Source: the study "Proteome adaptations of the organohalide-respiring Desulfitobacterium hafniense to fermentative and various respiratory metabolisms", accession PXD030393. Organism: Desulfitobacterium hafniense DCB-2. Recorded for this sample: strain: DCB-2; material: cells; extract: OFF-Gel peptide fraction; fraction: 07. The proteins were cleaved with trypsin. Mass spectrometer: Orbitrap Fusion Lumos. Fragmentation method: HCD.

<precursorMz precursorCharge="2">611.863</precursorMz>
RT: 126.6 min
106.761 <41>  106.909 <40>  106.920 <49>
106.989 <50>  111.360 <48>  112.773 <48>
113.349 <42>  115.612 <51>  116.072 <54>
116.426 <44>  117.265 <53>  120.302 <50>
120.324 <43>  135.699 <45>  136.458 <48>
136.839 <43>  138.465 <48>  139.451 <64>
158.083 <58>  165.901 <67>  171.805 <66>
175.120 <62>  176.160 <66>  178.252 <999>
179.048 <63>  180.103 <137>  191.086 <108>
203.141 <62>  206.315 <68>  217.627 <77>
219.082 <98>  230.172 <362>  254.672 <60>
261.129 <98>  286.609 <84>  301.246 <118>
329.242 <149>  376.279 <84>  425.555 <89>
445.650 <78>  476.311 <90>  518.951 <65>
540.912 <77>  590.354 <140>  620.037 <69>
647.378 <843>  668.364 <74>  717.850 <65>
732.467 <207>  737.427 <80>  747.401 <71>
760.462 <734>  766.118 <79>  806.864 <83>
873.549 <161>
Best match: [TMT6plex]-VFNGLLM[Oxidation]AL [99%]
PTMs: a TMT 6/10/11-plex tag on the N-terminus and oxidation on M7 | Chemical formula: C54[13C]4H96N11[15N]O14S | Calculated mass: 1221.6994 Da | Backbone bonds with an ion: 7 of 8 | Measured neutral mass: 1221.711 Da | Cleavage: one end was not made by the enzyme | Order taken from the database: A8-L9
Annotation:
106.761 <41>[?]  106.909 <40>[?]  106.920 <49>[?]
106.989 <50>[?]  111.360 <48>[?]  112.773 <48>[?]
113.349 <42>[?]  115.612 <51>[?]  116.072 <54>[?]
116.426 <44>[?]  117.265 <53>[?]  120.302 <50>[?]
120.324 <43>[?]  135.699 <45>[?]  136.458 <48>[?]
136.839 <43>[?]  138.465 <48>[?]  139.451 <64>[?]
158.083 <58>[?]  165.901 <67>[?]  171.805 <66>[?]
175.120 <62>[?]  176.160 <66>[?]  178.252 <999>[?]
179.048 <63>[?]  180.103 <137>[?]  191.086 <108>[?]
203.141 <62>[y(2)]  206.315 <68>[?]  217.627 <77>[?]
219.082 <98>[?]  230.172 <362>[cleaved tag]  254.672 <60>[?]
261.129 <98>[?]  286.609 <84>[?]  301.246 <118>[a(1)]
329.242 <149>[b(1)]  376.279 <84>[?]  425.555 <89>[?]
445.650 <78>[?]  476.311 <90>[b(2)]  518.951 <65>[?]
540.912 <77>[?]  590.354 <140>[b(3)]  620.037 <69>[?]
647.378 <843>[b(4)]  668.364 <74>[?]  717.850 <65>[?]
732.467 <207>[a(5)]  737.427 <80>[?]  747.401 <71>[?]
760.462 <734>[b(5)]  766.118 <79>[?]  806.864 <83>[?]
873.549 <161>[b(6)]